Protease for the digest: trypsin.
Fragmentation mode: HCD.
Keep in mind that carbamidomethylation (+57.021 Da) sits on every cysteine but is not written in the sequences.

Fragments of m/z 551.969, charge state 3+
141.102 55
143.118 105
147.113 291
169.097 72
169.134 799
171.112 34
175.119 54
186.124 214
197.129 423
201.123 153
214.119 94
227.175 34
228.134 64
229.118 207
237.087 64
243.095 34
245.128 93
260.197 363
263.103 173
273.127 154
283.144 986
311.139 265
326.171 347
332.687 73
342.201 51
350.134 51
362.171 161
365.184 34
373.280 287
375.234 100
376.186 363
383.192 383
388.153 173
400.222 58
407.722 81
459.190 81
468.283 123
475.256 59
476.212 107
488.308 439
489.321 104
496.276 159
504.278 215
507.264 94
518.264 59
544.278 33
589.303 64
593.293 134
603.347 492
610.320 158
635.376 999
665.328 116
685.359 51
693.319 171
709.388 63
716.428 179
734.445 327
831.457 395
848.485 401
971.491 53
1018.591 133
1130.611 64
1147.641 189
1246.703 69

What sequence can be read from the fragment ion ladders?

The precursor m/z of 551.969 at charge 3+ translates to a neutral mass of 1652.885 Da.

For the y series, read from the C-terminus and start from water plus a proton (19.018):
y1 147.113: +128.095 = K
y2 260.197: +113.084 = L/I
y3 373.280: +113.083 = L/I
y4 488.308: +115.028 = D
y5 635.376: +147.068 = F
y6 734.445: +99.069 = V
y7 848.485: +114.040 = N
y9 1018.591: +170.106 = a gap that fits A + V, or G + L/I (order open)
y10 1147.641: +129.050 = E
y11 1246.703: +99.062 = V
Delta mass, final y ion to intact peptide (MH+): 407.19 = a gap (residues unknown)

b ladder as read from the N-terminus, with a proton (1.007) as the base:
b2 311.139: +310.132 = a gap that fits F + Y (order open)
b4 507.264: +196.125 = a gap that fits P + V (order open)
b6 693.319: +186.055 = a gap that fits A + D, or E + G (order open)

Given the precursor mass, the b ion at 311.139 and the y ion at 1246.703 break bonds that are 97.06 apart: P
Given the precursor mass, the b ion at 693.319 and the y ion at 1018.591 break bonds that are 57.01 apart: G
Given the precursor mass, the b ion at 693.319 and the y ion at 848.485 break bonds that are 113.10 apart: L/I

Combined: <310.132>PVEGLNVFDLLK. These steps give only the mass of each gap. Each L may be isoleucine.

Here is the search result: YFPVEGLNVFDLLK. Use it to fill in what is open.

Gap 310.132 -> YF (310.132)
Calculated mass 1652.881 Da; observed 1652.885 Da.

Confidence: 99%
Assignments: 147.11 is y1 +K, 260.20 is y2 +L, 373.28 is y3 +L, 488.31 is y4 +D, 635.38 is y5 +F, 734.45 is y6 +V, 848.49 is y7 +N, 1018.59 is y9 +GL, 1147.64 is y10 +E, 1246.70 is y11 +V, 311.14 is b2 +YF, 507.26 is b4 +PV, 693.32 is b6 +EG, 716.43 is y6-H2O, 831.46 is y7-NH3, 1130.61 is y10-NH3, 283.14 is a2, 665.33 is a6, 143.12 is int GL-CO, 169.13 is int PV-CO, 171.11 is int GL, 186.12 is int NV-CO, 197.13 is int PV, 201.12 is int VE-CO, 214.12 is int NV, 227.18 is int LL, 228.13 is int LN, 229.12 is int VE, 245.13 is int FP, 263.10 is int FD, 326.17 is int PVE, 342.20 is int DLL, 362.17 is int VFD, 376.19 is int FDL, 383.19 is int PVEG, 475.26 is int VFDL, 476.21 is int NVFD, 496.28 is int PVEGL, 610.32 is int PVEGLN